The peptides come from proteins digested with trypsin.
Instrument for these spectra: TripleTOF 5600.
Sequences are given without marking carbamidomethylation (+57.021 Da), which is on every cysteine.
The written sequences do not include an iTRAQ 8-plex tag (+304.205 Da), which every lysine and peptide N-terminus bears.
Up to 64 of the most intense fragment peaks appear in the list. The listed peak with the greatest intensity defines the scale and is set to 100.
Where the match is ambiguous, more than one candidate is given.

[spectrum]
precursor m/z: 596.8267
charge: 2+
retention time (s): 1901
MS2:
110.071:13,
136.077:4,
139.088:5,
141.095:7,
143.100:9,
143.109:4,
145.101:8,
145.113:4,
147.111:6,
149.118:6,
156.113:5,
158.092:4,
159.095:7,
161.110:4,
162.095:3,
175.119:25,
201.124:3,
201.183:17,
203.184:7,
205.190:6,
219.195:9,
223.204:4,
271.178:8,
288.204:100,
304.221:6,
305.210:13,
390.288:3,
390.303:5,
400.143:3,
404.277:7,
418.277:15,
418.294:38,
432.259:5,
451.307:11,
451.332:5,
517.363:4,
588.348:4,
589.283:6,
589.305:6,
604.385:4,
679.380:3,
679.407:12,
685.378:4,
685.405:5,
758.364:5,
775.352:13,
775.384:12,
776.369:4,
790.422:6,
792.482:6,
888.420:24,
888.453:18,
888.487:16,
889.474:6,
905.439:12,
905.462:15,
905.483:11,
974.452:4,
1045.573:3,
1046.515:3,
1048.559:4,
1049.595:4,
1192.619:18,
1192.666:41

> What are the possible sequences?
IWGEDLR
ID confidence: probable

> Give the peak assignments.
158.092	y1-NH3
175.119	y1
271.178	y2-NH3
288.204	y2
390.303	a1
418.294	b1
589.305	y5
604.385	b2
775.384	y6
905.462	b5
1192.666	precursor

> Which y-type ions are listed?
y1, y2, y5 and y6.

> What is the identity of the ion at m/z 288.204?
m/z 288.204 is labelled y2, which refers to the last 2 residues (LR), charge 1+.